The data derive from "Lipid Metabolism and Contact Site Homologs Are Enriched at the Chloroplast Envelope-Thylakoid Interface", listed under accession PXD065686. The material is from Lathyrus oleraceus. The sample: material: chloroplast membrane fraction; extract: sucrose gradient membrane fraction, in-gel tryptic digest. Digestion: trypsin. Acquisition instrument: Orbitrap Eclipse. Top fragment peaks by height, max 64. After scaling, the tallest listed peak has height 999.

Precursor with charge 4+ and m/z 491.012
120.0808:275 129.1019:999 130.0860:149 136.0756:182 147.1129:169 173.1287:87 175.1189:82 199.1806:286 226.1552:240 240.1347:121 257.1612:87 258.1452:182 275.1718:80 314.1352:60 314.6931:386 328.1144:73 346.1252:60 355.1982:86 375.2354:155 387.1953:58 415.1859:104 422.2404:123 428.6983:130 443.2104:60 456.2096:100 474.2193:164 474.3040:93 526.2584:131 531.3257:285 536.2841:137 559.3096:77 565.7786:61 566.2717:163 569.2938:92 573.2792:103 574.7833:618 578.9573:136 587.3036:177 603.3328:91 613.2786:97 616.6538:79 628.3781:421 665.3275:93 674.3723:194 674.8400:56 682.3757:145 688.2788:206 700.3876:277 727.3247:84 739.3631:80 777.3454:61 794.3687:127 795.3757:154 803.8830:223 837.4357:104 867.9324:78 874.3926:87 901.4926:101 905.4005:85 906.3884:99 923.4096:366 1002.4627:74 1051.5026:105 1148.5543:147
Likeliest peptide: LIKEESLPKEEENFQK
Conf.: 0.99
Chemical formula: C87H141N21O30 | Monoisotopic mass: 1960.0153 Da | Bond coverage: 15 of 15 | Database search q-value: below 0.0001 | Protein: prolycopene isomerase (KIW84_062501, A0A9D4W8L5) | Residues: 400-415 | Protein's organism: Pisum sativum | Order not shown by the fragments: none
Fragment ions:
ion	m/z
y1 +K	147.1129
y2 +Q	275.1718
y3 +F	422.2404
y4 +N	536.2841
y5 +E	665.3275
y6 +E	794.3687
y7 +E	923.4096
y8 +K	1051.5026
y8(2+)	526.2584
y9 +P	1148.5543
y9(2+)	574.7833
y11(2+) +SL	674.8400
y12(2+) +E	739.3631
y13(2+) +E	803.8830
y14(2+) +K	867.9324
y14(3+)	578.9573
y15(3+) +I	616.6538
b6	700.3876
y1-H2O	129.1019
y1-NH3	130.0860
y2-H2O	257.1612
y2-NH3	258.1452
y6-NH3	777.3454
y7-H2O	905.4005
y7-NH3	906.3884
y9-H2O(2+)	565.7786
y9-NH3(2+)	566.2717
y13-NH3(2+)	795.3757
b6-H2O	682.3757
a2	199.1806
internal PK	226.1552
internal EES-H2O	328.1144
internal EES	346.1252
internal PKE	355.1982
internal KEES	474.2193
internal PKEEEN	727.3247
imm(F)	120.0808